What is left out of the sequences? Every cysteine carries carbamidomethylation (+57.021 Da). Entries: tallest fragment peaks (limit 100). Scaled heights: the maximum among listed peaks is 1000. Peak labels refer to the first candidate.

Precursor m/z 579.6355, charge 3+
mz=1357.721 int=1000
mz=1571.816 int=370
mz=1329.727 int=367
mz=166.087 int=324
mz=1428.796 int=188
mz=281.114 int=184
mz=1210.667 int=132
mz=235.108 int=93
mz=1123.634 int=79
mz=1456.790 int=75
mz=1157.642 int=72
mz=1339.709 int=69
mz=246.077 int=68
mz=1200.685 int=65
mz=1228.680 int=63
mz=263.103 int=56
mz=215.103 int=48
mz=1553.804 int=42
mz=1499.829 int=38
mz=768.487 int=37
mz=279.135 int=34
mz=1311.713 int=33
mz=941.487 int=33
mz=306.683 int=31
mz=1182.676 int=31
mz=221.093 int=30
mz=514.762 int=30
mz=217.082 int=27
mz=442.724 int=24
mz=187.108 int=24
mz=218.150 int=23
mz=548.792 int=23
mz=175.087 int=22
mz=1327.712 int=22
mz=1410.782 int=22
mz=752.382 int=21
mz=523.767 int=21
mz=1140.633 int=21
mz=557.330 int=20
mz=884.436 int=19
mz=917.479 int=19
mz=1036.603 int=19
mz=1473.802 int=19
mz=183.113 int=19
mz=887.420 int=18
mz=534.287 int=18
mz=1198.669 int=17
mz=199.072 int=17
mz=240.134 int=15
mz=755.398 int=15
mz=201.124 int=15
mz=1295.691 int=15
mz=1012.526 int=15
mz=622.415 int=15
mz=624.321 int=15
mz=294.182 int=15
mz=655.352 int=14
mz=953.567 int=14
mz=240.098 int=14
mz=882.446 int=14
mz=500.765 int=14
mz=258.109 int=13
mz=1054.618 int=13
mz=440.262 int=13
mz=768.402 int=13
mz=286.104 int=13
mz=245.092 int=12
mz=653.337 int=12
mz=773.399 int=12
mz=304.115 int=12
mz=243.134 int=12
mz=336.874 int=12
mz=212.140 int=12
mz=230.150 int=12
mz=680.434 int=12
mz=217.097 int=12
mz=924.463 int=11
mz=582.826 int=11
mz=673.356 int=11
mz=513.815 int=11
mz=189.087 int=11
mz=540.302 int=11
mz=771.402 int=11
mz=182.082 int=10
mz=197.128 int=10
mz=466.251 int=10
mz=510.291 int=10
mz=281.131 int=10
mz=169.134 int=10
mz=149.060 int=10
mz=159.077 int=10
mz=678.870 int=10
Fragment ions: y1+ +F = 166.087; y2+ +D = 281.114; b6+ = 768.487; b8+ +QG = 953.567; b9+ +T = 1054.618; b11+ +SS = 1228.680; b12+ +E = 1357.721; b13+ +V = 1456.790; b14+ +D = 1571.816; y2-H2O+ = 263.103; b5-NH3+ = 622.415; b7-NH3++ = 440.262; b9-H2O+ = 1036.603; b10-H2O+ = 1123.634; b11-H2O+ = 1210.667; b12-H2O+ = 1339.709; b14-H2O+ = 1553.804; a11+ = 1200.685; a12+ = 1329.727; a13+ = 1428.796; int. GT = 159.077; int. VD-CO = 187.108; int. TS = 189.087; int. SE-H2O = 199.072; int. VD = 215.103; int. SE = 217.082; int. EQ-H2O = 240.098; int. EQ = 258.109; int. SSE-H2O = 286.104; int. SSE = 304.115
Leading candidate: KRRVVEQGTSSEVDF, high, 99%
Modifications: none; Precursor mass error: -0.4 ppm; Bond coverage: 7 of 14; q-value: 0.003; Protein match: Translocon-associated protein subunit alpha (trap-1, Q95XT5); Measured neutral mass: 1735.885 Da; Order not shown by the fragments: K1-E6, Q7-G8

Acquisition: Sample organism: Caenorhabditis elegans. Conditions of this sample: strain: syp-4::ha(ie29); gfp::cosa-1(meIs8); genotype: HA-tagged SYP-4, GFP-tagged COSA-1; material: meiotic nuclei from germline; time: young adult (48 hours after L1); medium: peptone-enriched nematode growth medium with E. coli OP50; treatment: bait: anti-HA antibody (SYP-4::HA); extract: anti-HA immunoprecipitation, in-gel digestion. Enzyme used for proteolysis: chymotrypsin.